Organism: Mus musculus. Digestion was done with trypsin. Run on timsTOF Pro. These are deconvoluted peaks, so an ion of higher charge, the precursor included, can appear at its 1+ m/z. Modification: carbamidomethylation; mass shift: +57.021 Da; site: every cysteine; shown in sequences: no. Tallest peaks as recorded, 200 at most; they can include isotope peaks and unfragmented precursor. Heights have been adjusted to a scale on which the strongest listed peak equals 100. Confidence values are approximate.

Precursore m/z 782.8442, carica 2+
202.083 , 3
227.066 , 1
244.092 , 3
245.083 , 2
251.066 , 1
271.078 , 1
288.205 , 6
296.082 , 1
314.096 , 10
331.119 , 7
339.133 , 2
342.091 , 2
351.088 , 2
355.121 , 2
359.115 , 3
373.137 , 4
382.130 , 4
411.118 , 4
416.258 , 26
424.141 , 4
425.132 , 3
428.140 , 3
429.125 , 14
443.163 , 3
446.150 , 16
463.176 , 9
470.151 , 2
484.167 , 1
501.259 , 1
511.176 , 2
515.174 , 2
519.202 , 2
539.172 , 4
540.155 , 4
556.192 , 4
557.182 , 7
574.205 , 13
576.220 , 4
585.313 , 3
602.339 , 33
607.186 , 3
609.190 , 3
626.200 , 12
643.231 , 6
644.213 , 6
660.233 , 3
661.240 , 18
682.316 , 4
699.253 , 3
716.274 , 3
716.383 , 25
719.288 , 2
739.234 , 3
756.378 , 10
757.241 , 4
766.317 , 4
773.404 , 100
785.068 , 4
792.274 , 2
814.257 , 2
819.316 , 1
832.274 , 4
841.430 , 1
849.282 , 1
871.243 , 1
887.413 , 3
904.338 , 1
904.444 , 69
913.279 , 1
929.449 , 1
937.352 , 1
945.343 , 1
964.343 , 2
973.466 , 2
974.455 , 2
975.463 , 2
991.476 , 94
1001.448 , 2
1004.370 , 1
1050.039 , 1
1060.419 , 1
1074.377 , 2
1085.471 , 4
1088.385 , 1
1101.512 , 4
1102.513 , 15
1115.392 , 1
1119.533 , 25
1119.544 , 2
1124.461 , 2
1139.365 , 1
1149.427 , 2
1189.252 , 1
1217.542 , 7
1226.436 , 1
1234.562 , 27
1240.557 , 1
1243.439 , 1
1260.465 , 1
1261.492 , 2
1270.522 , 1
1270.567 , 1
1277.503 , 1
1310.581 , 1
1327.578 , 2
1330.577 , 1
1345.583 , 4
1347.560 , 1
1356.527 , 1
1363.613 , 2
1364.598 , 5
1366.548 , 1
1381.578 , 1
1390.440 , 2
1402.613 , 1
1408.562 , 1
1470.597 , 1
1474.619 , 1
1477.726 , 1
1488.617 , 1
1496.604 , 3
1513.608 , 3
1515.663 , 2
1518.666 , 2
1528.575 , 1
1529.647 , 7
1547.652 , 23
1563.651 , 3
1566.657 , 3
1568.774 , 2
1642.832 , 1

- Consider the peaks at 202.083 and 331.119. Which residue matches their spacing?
  Subtraction gives 129.036, which matches the residue mass of glutamate (E) (129.043).

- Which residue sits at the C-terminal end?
  Arginine, R.

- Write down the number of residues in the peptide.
  Its length is 13 residues.

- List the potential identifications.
  SNEDQSMGNWQIR - 0.99

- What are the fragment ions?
  773.40: y6
991.48: y8
904.44: y7
602.34: y4
1234.56: y10
416.26: y3
716.38: y5
1119.53: y9
661.24: b6
446.15: b4
1102.51: y9-NH3
429.13: b4-NH3
574.21: b5
756.38: y6-NH3
314.10: b3-NH3
331.12: b3
557.18: b5-NH3
1217.54: y10-NH3
644.21: b6-NH3
643.23: b6-H2O
288.21: y2
1345.58: y11-H2O
832.27: b8-NH3
556.19: b5-H2O
1101.51: y9-H2O
373.14: int. EDQ
887.41: y7-NH3
585.31: y4-NH3
428.14: b4-H2O
244.09: int. NE
202.08: b2
792.27: b7
355.12: int. EDQ-H2O
1363.61: y11
975.46: y8-NH3 isotope
974.46: y8-NH3
973.47: y8-H2O
1149.43: b10
945.34: b9-H2O
1260.47: b11-NH3